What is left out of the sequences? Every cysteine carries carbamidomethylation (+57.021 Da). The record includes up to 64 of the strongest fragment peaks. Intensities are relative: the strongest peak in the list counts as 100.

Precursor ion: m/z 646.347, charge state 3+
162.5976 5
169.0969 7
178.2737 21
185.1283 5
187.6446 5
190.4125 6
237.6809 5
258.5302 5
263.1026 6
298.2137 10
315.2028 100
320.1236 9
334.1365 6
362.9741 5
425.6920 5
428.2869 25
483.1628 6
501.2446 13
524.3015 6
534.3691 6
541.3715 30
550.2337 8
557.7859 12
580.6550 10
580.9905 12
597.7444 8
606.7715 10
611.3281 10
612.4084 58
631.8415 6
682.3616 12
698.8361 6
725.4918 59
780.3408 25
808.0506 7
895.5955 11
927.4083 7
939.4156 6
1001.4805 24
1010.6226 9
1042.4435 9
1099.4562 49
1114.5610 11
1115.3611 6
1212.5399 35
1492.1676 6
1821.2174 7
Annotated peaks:
m/z 169.0969: internal PA
m/z 185.1283: internal LA
m/z 263.1026: internal FD
m/z 298.2137: internal LLA
m/z 315.2028: y3
m/z 320.1236: internal FDG
m/z 334.1365: internal AFD
m/z 428.2869: y4
m/z 501.2446: b10-H3PO4++
m/z 541.3715: y5
m/z 550.2337: b10++
m/z 557.7859: b11-H3PO4++
m/z 606.7715: b11++
m/z 611.3281: b6-H3PO4
m/z 612.4084: y6
m/z 682.3616: b7-H3PO4
m/z 698.8361: b13++
m/z 725.4918: y7
m/z 780.3408: b7
m/z 895.5955: y9
m/z 927.4083: b8
m/z 1001.4805: b10-H3PO4
m/z 1010.6226: y10
m/z 1042.4435: b9
m/z 1099.4562: b10
m/z 1114.5610: b11-H3PO4
m/z 1212.5399: b11
Interpretation: LRANS[Phospho]SAFDGLLALIPAK - moderate, 70%; alternatively LRANSS[Phospho]AFDGLLALIPAK - very low, 25%
Observed mass: 1936.019 Da

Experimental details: The study covers Saccharomyces cerevisiae and Homo sapiens. Sample conditions: extract: phosphopeptides (Fe(III)-IMAC enrichment). The instrument used was Orbitrap Fusion Lumos.